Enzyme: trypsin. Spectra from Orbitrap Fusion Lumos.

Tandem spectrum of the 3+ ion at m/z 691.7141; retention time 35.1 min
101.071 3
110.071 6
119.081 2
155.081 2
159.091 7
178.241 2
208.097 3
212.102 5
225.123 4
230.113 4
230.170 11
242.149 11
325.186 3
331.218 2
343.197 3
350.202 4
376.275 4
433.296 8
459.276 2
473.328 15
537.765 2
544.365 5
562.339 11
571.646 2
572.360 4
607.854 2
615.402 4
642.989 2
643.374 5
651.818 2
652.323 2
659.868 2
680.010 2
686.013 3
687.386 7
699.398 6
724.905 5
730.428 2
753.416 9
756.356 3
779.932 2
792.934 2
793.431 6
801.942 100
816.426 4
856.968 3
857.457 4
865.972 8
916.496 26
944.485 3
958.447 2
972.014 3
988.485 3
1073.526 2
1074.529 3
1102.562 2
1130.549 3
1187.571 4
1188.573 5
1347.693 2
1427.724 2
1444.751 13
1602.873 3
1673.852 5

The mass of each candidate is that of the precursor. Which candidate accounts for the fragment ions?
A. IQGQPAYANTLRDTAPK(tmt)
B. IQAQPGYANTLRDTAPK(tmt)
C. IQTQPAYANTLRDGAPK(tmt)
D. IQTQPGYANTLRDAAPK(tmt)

D

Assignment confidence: 99%
Assignments: 101.071 (imm Q); 155.081 (internal-PG); 212.102 (internal-QT-H2O); 225.123 (b2-NH3); 230.113 (internal-QT); 230.170 (intact tag); 242.149 (b2); 325.186 (b3-H2O); 343.197 (b3); 376.275 (y1); 473.328 (y2); 544.365 (y3); 607.854 (y9++); 615.402 (y4); 643.374 (y10++); 724.905 (y11++); 730.428 (y5); 753.416 (y12++); 792.934 (y13-H2O++); 793.431 (y13-NH3++); 801.942 (y13++); 856.968 (y14-H2O++); 857.457 (y14-NH3++); 865.972 (y14++); 916.496 (y15++); 972.014 (y16-NH3++); 1074.529 (b10); 1602.873 (y13)